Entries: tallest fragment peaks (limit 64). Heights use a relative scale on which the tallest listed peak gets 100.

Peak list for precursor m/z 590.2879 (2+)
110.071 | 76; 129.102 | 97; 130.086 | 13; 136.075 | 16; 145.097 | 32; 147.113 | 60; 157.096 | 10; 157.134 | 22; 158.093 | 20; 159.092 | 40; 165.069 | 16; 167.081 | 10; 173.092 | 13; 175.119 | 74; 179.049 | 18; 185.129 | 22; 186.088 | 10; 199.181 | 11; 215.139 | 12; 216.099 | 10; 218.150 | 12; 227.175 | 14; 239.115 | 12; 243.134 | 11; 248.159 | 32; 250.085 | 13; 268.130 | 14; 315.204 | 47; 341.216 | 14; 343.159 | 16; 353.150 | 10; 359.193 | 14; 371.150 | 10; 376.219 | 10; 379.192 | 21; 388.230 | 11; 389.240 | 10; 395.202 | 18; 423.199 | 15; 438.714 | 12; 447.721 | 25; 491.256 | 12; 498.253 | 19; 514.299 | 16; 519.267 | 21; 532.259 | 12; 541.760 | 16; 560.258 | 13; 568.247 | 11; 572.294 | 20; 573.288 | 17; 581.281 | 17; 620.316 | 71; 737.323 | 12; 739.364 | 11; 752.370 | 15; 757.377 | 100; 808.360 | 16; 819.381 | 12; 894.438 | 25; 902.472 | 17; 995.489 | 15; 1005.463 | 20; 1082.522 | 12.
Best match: PSTHHTMGGVR
Match probability: 99%
Modifications: none
Chemical formula: C48H78N18O15S
Explained intensity: 47%
Bonds covered: 8 of 10
Specificity: one end was not made by the enzyme
Residues the ladder does not order: G8-V10
Peak identities:
110.071 | 76 [H immonium]; 129.102 | 97 [n/a]; 130.086 | 13 [n/a]; 136.075 | 16 [n/a]; 145.097 | 32 [n/a]; 147.113 | 60 [n/a]; 157.096 | 10 [a2]; 157.134 | 22 [n/a]; 158.093 | 20 [y1-NH3]; 159.092 | 40 [n/a]; 165.069 | 16 [n/a]; 167.081 | 10 [b2-H2O]; 173.092 | 13 [n/a]; 175.119 | 74 [y1]; 179.049 | 18 [n/a]; 185.129 | 22 [n/a]; 186.088 | 10 [n/a]; 199.181 | 11 [n/a]; 215.139 | 12 [n/a]; 216.099 | 10 [n/a]; 218.150 | 12 [n/a]; 227.175 | 14 [n/a]; 239.115 | 12 [int(TH)]; 243.134 | 11 [n/a]; 248.159 | 32 [n/a]; 250.085 | 13 [n/a]; 268.130 | 14 [b3-H2O]; 315.204 | 47 [n/a]; 341.216 | 14 [n/a]; 343.159 | 16 [n/a]; 353.150 | 10 [n/a]; 359.193 | 14 [n/a]; 371.150 | 10 [n/a]; 376.219 | 10 [n/a]; 379.192 | 21 [y7 2+]; 388.230 | 11 [y4]; 389.240 | 10 [n/a]; 395.202 | 18 [a4]; 423.199 | 15 [b4]; 438.714 | 12 [y8-H2O 2+]; 447.721 | 25 [y8 2+]; 491.256 | 12 [n/a]; 498.253 | 19 [y9 2+]; 514.299 | 16 [n/a]; 519.267 | 21 [y5]; 532.259 | 12 [a5]; 541.760 | 16 [y10 2+]; 560.258 | 13 [b5]; 568.247 | 11 [n/a]; 572.294 | 20 [n/a]; 573.288 | 17 [n/a]; 581.281 | 17 [parent-H2O 2+]; 620.316 | 71 [y6]; 737.323 | 12 [n/a]; 739.364 | 11 [y7-H2O]; 752.370 | 15 [n/a]; 757.377 | 100 [y7]; 808.360 | 16 [n/a]; 819.381 | 12 [n/a]; 894.438 | 25 [y8]; 902.472 | 17 [n/a]; 995.489 | 15 [y9]; 1005.463 | 20 [b10]; 1082.522 | 12 [y10].

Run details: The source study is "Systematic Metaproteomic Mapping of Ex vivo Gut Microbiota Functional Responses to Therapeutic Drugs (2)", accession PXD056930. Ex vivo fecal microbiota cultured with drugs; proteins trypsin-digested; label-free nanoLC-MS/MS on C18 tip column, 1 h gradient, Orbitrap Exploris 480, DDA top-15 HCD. Sample details: organism: human gut metagenome; material: feces (ex vivo cultured gut microbiota). Proteins were cut into peptides with trypsin. Spectra from Orbitrap Exploris 480, fragmentation method HCD.